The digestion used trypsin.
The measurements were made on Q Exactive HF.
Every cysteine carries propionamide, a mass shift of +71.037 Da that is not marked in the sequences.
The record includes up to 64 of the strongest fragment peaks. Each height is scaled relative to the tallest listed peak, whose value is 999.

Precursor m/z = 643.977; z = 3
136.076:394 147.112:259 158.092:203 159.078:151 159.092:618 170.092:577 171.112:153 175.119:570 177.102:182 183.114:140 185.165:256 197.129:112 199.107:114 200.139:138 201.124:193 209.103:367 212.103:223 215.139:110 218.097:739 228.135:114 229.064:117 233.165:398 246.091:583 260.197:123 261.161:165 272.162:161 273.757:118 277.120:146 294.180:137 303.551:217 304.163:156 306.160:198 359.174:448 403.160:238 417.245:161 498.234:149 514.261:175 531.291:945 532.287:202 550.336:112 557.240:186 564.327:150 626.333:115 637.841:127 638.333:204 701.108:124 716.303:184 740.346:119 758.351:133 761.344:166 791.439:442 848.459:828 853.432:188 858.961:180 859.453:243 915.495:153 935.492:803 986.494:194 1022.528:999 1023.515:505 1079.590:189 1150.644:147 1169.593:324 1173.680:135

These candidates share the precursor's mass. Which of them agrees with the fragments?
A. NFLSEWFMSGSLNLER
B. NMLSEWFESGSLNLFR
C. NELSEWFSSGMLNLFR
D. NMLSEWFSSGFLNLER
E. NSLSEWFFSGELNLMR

The answer is D. Looking at matched b and y ions, we get 4 for A, 6 for B, 1 for C, 11 for D and 2 for E.

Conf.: confident, 99%
Identified fragments: 158.092 [y1-NH3], 159.092 [imm(W)], 175.119 [y1], 183.114 [int(LS-H2O)], 200.139 [int(LN-CO)], 201.124 [int(LS)], 218.097 [a2], 228.135 [int(LN)], 229.064 [b2-NH3], 233.165 [int(FL-CO)], 246.091 [b2], 261.161 [int(FL)], 304.163 [y2], 359.174 [b3], 403.160 [int(SEW)], 417.245 [y3], 514.261 [y4-NH3], 531.291 [y4], 557.240 [b5-H2O], 791.439 [y6], 848.459 [y7], 935.492 [y8], 1022.528 [y9], 1169.593 [y10]